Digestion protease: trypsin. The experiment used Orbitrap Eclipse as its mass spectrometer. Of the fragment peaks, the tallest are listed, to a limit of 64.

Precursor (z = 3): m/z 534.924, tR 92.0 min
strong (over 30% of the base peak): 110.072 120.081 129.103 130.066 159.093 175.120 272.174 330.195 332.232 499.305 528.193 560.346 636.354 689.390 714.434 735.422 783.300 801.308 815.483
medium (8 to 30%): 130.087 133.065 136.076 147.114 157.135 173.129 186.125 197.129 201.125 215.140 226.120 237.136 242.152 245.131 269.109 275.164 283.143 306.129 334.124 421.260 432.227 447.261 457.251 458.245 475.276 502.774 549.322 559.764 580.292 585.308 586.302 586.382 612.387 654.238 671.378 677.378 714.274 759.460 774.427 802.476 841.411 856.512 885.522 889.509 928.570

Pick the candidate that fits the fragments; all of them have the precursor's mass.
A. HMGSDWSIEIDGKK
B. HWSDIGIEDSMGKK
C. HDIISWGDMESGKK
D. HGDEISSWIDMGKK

The answer is A. The number of matched b and y ions is 11 for A, 2 for B, 2 for C and 2 for D.

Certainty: 0.99
Identified fragments: 110.072 is immonium H, 129.103 is y1-H2O, 130.087 is y1-NH3, 147.114 is y1, 159.093 is immonium W, 269.109 is b2, 332.232 is y3, 447.261 is y4, 528.193 is b5, 560.346 is y5, 671.378 is y6-H2O, 689.390 is y6, 714.274 is b6, 783.300 is b7-H2O, 801.308 is b7, 802.476 is y7, 889.509 is y8
Probable second peptide in the scan: HVALQQLTGAQAVIR, 3+, precursor 535.65. Ions: 175.120 is y1, 237.136 is b2, 421.260 is b4, 549.322 is b5, 677.378 is b6, 714.434 is y7, 815.483 is y8, 928.570 is y9